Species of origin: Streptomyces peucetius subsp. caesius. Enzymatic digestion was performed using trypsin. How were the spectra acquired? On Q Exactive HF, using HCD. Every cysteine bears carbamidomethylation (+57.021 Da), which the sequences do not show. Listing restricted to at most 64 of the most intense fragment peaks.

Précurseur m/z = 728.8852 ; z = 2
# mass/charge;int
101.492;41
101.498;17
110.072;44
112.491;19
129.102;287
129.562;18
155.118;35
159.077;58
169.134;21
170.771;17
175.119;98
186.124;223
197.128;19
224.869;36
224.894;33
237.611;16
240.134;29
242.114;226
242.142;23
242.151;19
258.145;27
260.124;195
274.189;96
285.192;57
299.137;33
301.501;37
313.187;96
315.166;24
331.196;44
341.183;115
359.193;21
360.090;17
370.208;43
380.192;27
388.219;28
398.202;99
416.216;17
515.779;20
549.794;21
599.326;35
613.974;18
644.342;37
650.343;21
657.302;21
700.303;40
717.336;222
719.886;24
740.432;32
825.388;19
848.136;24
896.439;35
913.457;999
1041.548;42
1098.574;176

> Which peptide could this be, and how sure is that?
TGTVGKPVPGCEVR
Posterior probability: 0.99

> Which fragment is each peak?
b2 (159.077); int(PV-CO) (169.134); y1 (175.119); int(GK) (186.124); int(PV) (197.128); int(GTV-H2O) (240.134); b3-H2O (242.114); int(GTV) (258.145); b3 (260.124); y2 (274.189); int(VGK) (285.192); int(GTVG) (315.166); a4 (331.196); b4-H2O (341.183); b4 (359.193); a5 (388.219); b5-H2O (398.202); b5 (416.216); y10^2 (549.794); y11^2 (599.326); y6-NH3 (700.303); y6 (717.336); b8 (740.432); y8-NH3 (896.439); y8 (913.457); y9 (1041.548); y10 (1098.574)

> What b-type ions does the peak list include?
b2, b3, b4, b5 and b8.